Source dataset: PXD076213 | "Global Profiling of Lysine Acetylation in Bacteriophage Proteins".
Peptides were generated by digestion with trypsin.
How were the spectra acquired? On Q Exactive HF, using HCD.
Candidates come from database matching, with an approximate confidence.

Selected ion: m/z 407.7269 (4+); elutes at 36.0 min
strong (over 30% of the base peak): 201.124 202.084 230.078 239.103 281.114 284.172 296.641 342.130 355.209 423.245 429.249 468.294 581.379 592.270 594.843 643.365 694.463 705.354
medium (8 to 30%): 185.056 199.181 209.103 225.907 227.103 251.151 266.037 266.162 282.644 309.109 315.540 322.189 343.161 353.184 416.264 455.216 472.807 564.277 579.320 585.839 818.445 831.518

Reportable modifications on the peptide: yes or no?
None.

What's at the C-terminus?
Lysine, i.e. K.

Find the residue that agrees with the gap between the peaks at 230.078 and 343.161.
Spacing 113.083 -> leucine or isoleucine (L/I), residue mass 113.084.

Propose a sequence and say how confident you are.
NDLPEDIHLIIAHK, 99%

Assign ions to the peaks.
{"y2 +HK": 284.172, "y3 +A": 355.209, "y4 +I": 468.294, "y5 +I": 581.379, "y6 +L": 694.463, "y7 +H": 831.518, "y7^2": 416.264, "y8^2 +I": 472.807, "y8^3": 315.540, "y10^2 +ED": 594.843, "y11^2 +P": 643.365, "y11^3": 429.249, "y11^4": 322.189, "b2 +ND": 230.078, "b3 +L": 343.161, "y2-H2O": 266.162, "y10-H2O^2": 585.839, "a2": 202.084, "int. AH": 209.103, "int. PE": 227.103, "int. IH": 251.151, "int. PED": 342.130, "int. DLPE": 455.216, "int. PEDIH": 592.270, "int. PEDIHL": 705.354}